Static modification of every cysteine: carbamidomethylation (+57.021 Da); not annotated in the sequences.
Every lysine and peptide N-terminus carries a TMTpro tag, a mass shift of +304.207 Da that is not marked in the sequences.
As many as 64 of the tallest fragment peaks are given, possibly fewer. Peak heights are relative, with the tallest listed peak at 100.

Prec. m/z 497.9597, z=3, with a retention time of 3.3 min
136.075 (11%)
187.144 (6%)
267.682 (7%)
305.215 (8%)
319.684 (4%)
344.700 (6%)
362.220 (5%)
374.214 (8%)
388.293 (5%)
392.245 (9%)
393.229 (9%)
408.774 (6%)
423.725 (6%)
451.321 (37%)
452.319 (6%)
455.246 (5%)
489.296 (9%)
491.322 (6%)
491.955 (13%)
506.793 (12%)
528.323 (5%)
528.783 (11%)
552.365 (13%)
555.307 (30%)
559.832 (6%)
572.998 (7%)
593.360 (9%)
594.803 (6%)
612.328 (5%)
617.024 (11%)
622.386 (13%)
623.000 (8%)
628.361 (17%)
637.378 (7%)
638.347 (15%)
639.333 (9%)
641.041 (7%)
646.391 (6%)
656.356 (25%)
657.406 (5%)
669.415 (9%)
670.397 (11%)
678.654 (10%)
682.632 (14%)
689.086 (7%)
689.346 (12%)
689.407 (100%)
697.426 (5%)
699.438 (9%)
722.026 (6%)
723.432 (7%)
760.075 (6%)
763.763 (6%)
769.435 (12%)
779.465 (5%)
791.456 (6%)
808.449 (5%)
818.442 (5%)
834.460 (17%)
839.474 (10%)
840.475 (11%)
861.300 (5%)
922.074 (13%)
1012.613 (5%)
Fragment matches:
- y1 +K, 451.321
- y2 +T, 552.365
- y4 +NG, 723.432
- y4++, 362.220
- b1 +S, 392.245
- b2 +Y, 555.307
- b3 +T, 656.356
- b4 +L, 769.435
- y2-H2O++, 267.682
- b3-H2O, 638.347
- a3, 628.361
- precursor-H2O+++, 491.955
- Imm-Y, 136.075
- whole tag, 305.215
Leading candidate: SYTLNGTK, probability 98%
Modifications: only the fixed ones; Precursor mass error: -1.2 ppm; Matched intensity: 30%; Backbone bonds with an ion: 6 of 7; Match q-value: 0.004; Protein: Glutaryl-CoA dehydrogenase, mitochondrial (GCDH, Q92947); Residues: 203-210; Organism: Homo sapiens; Order taken from the database: N5-G6

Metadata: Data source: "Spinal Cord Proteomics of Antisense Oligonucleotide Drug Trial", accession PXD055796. Derived from Homo sapiens. The sample: run type: fraction series; material: spinal cord tissue; extract: high-pH reversed-phase peptide fraction; fraction: 06. The digest was prepared with trypsin. MS instrument: Orbitrap Astral | fragmentation: HCD.